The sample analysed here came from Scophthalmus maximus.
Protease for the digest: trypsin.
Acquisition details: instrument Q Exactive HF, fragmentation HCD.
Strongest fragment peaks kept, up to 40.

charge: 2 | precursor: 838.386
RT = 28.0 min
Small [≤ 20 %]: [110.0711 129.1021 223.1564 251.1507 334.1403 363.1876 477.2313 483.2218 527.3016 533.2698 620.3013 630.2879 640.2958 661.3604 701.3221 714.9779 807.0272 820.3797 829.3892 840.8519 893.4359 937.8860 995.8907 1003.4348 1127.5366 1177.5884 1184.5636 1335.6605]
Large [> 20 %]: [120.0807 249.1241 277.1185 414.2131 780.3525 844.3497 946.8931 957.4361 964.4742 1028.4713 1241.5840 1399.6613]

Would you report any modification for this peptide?
Yes, list oxidation on M11.

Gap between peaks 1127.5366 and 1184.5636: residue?
The spacing comes out at 57.0270. That corresponds to glycine (G), residue mass 57.0215.

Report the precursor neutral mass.
Neutral mass: 1674.757 Da; formula: (m/z − 1.00728) × 2.

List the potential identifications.
FEGTGGVALGM[+15.9949]YNTDK [very strong]

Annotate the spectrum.
- 1028.4713: y(9)
- 844.3497: y(7)
- 120.0807: Imm-F
- 957.4361: y(8)
- 249.1241: a(2)
- 277.1185: b(2)
- 1241.5840: y(12)
- 964.4742: y(9)-CH4SO
- 780.3525: y(7)-CH4SO
- 1399.6613: y(14)
- 334.1403: b(3)
- 1184.5636: y(11)
- 893.4359: y(8)-CH4SO
- 1177.5884: y(12)-CH4SO
- 640.2958: y(5)
- 630.2879: b(7)-H2O
- 1335.6605: y(14)-CH4SO
- 477.2313: y(4)
- 1127.5366: y(10)
- 129.1021: y(1)-H2O
- 363.1876: y(3)
- 701.3221: b(8)-H2O

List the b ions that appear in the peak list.
b2 and b3.

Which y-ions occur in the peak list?
y3, y4, y5, y7, y8, y9, y10, y11, y12 and y14.

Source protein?
Isocitrate dehydrogenase [NADP] (idh1, A0A8D3AT62), residues 180 to 195 (shared; other genes: 2).